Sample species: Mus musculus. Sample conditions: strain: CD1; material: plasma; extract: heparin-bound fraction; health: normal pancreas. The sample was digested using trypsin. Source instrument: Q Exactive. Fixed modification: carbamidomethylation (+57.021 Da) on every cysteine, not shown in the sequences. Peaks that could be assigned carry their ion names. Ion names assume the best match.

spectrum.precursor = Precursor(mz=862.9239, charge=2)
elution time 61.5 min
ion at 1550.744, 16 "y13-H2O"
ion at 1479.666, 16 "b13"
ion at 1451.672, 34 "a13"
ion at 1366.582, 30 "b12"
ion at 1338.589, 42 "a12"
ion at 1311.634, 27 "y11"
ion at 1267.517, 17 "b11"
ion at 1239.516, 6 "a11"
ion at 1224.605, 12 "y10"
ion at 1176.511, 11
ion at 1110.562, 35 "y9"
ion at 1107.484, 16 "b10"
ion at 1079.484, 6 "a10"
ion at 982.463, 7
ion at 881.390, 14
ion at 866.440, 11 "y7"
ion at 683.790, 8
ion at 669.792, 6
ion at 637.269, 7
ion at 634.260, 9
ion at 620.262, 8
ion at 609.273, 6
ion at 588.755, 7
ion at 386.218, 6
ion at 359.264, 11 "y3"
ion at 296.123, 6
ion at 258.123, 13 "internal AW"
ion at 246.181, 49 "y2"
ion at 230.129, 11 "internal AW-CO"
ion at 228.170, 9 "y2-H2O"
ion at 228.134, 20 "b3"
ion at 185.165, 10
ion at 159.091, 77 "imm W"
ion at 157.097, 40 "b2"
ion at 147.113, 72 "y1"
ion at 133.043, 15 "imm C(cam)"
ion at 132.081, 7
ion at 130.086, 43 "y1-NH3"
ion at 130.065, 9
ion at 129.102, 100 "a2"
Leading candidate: GVAWSNPFPECVIVK and a sodium ion in place of a proton (+21.982 Da), position not fixed by the fragments (strong)